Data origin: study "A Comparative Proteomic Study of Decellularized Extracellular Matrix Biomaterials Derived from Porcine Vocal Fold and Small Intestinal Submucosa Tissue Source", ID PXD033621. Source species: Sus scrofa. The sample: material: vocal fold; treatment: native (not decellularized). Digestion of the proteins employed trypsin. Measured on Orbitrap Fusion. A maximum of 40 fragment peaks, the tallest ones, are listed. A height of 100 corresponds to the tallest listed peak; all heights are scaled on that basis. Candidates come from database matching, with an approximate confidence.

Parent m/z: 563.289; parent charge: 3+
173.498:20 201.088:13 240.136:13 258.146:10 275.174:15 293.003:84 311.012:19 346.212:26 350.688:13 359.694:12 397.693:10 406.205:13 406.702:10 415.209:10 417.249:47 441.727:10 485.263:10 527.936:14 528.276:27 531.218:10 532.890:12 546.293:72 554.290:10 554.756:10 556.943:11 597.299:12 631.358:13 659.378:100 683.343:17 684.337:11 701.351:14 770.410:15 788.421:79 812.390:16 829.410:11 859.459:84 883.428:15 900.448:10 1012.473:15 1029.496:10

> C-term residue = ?
Lysine [K].

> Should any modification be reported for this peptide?
Modifications to report: none.

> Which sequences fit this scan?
{"QKLDESQAELEAAQK": "99%"}

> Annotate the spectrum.
659.378 y6 | 859.459 y8 | 788.421 y7 | 546.293 y5 | 417.249 y4 | 528.276 y5-H2O | 346.212 y3 | 683.343 b6-H2O | 812.390 b7-NH3 | 883.428 b8-NH3 | 1012.473 b9-NH3 | 275.174 y2 | 770.410 y7-H2O | 701.351 b6 | 240.136 b2-NH3 | 201.088 AE internal | 406.205 b7-H2O^2 | 597.299 b5-NH3 | 829.410 b7 | 1029.496 b9 | 485.263 y9-H2O^2 | 415.209 b7^2 | 258.146 y2-NH3 | 900.448 b8 | 441.727 b8-H2O^2

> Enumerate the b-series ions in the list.
b6, b7, b8 and b9.